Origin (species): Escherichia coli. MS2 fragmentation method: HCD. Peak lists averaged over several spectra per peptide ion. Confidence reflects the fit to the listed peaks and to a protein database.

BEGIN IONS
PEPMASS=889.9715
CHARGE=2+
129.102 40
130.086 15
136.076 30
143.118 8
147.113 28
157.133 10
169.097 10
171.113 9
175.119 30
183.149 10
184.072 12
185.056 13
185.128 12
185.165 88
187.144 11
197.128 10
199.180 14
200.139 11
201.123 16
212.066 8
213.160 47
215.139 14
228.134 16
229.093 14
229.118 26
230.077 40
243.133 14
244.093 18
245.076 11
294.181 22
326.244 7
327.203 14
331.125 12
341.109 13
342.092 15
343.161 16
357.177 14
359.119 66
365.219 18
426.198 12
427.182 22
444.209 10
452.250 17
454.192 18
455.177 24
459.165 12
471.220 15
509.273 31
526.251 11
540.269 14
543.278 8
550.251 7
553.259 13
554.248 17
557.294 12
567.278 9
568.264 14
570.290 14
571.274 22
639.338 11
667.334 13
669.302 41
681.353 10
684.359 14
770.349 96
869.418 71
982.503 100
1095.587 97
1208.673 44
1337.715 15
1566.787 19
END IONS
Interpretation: VLNN[+0.9840]EIILVTC[+57.0215]GSAFK (0.80) or VLN[+0.9840]NEIILVTC[+57.0215]GSAFK (0.20)
Species: Escherichia coli
Peak assignments for the first candidate:
| m/z | ion |
|---|---|
| 129.102 | y1-18 |
| 130.086 | y1-17 |
| 147.113 | y1 |
| 185.165 | a2 |
| 200.139 | int(LN-28) |
| 201.123 | int(VT) |
| 213.160 | b2 |
| 215.139 | int(EI-28) |
| 228.134 | int(LN) |
| 230.077 | int(NN[+0.9840]) |
| 243.133 | int(EI) |
| 245.076 | int(N[+0.9840]E) |
| 294.181 | y2 |
| 326.244 | int(ILV) |
| 327.203 | b3 |
| 341.109 | int(NN[+0.9840]E-18) |
| 343.161 | int(LNN[+0.9840]) |
| 359.119 | int(NN[+0.9840]E) |
| 365.219 | y3 |
| 452.250 | y4 |
| 509.273 | y5 |
| 543.278 | a5 |
| 553.259 | b5-18 |
| 554.248 | b5-17 |
| 571.274 | b5 |
| 667.334 | b6-17 |
| 669.302 | y6 |
| 684.359 | b6 |
| 770.349 | y7 |
| 869.418 | y8 |
| 982.503 | y9 |
| 1095.587 | y10 |
| 1208.673 | y11 |
| 1337.715 | y12 |
| 1566.787 | y14 |